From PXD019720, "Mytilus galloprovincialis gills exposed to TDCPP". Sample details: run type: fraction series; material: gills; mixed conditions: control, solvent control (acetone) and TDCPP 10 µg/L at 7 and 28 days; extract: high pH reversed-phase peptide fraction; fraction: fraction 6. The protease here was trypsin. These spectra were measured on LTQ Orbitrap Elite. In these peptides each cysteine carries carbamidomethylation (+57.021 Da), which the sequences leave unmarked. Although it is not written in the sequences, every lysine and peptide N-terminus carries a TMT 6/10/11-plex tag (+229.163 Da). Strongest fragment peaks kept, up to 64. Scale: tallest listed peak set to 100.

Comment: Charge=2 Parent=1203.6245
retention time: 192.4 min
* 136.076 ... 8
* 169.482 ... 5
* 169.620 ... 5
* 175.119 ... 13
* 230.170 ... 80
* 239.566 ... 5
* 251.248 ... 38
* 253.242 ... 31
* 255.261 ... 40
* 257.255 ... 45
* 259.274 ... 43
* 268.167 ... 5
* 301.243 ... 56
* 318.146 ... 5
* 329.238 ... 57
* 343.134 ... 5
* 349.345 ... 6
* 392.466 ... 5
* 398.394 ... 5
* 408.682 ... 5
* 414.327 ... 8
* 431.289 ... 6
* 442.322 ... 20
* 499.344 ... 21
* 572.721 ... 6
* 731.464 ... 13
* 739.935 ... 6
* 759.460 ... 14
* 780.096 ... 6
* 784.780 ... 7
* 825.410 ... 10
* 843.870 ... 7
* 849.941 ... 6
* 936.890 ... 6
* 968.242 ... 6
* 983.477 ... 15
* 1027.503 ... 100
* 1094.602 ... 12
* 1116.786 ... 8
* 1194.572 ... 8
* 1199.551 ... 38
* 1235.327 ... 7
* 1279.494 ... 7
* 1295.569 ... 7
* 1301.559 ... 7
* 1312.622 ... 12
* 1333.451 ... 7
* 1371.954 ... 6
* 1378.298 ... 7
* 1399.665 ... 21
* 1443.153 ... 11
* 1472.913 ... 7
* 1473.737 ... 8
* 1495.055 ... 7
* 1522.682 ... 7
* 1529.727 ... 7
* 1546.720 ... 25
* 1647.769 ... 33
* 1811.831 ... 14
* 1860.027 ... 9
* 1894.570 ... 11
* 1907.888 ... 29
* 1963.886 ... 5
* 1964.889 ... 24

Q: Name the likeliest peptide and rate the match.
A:
  VLGPYTFSIGDTTGLSTYER | almost certain

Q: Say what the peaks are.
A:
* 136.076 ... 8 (Imm-Y)
* 169.482 ... 5 (none)
* 169.620 ... 5 (none)
* 175.119 ... 13 (y1)
* 230.170 ... 80 (whole tag)
* 239.566 ... 5 (none)
* 251.248 ... 38 (none)
* 253.242 ... 31 (none)
* 255.261 ... 40 (none)
* 257.255 ... 45 (none)
* 259.274 ... 43 (none)
* 268.167 ... 5 (internal LGP)
* 301.243 ... 56 (a1)
* 318.146 ... 5 (internal GPY)
* 329.238 ... 57 (b1)
* 343.134 ... 5 (none)
* 349.345 ... 6 (none)
* 392.466 ... 5 (none)
* 398.394 ... 5 (none)
* 408.682 ... 5 (none)
* 414.327 ... 8 (a2)
* 431.289 ... 6 (none)
* 442.322 ... 20 (b2)
* 499.344 ... 21 (b3)
* 572.721 ... 6 (none)
* 731.464 ... 13 (a5)
* 739.935 ... 6 (none)
* 759.460 ... 14 (b5)
* 780.096 ... 6 (none)
* 784.780 ... 7 (none)
* 825.410 ... 10 (y7)
* 843.870 ... 7 (none)
* 849.941 ... 6 (none)
* 936.890 ... 6 (none)
* 968.242 ... 6 (none)
* 983.477 ... 15 (none)
* 1027.503 ... 100 (y9)
* 1094.602 ... 12 (b8)
* 1116.786 ... 8 (none)
* 1194.572 ... 8 (none)
* 1199.551 ... 38 (y11)
* 1235.327 ... 7 (none)
* 1279.494 ... 7 (none)
* 1295.569 ... 7 (none)
* 1301.559 ... 7 (none)
* 1312.622 ... 12 (y12)
* 1333.451 ... 7 (none)
* 1371.954 ... 6 (none)
* 1378.298 ... 7 (none)
* 1399.665 ... 21 (y13)
* 1443.153 ... 11 (none)
* 1472.913 ... 7 (none)
* 1473.737 ... 8 (none)
* 1495.055 ... 7 (none)
* 1522.682 ... 7 (none)
* 1529.727 ... 7 (y14-NH3)
* 1546.720 ... 25 (y14)
* 1647.769 ... 33 (y15)
* 1811.831 ... 14 (none)
* 1860.027 ... 9 (none)
* 1894.570 ... 11 (none)
* 1907.888 ... 29 (y17)
* 1963.886 ... 5 (none)
* 1964.889 ... 24 (y18)

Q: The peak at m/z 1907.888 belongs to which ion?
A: The peak at m/z 1907.888 is y17: the last 17 residues (PYTFSIGDTTGLSTYER), charge 1+.

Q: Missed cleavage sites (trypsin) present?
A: The peptide contains none.

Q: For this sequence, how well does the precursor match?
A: Taking 1203.6231 as the calculated m/z, the error equals +1.1 ppm.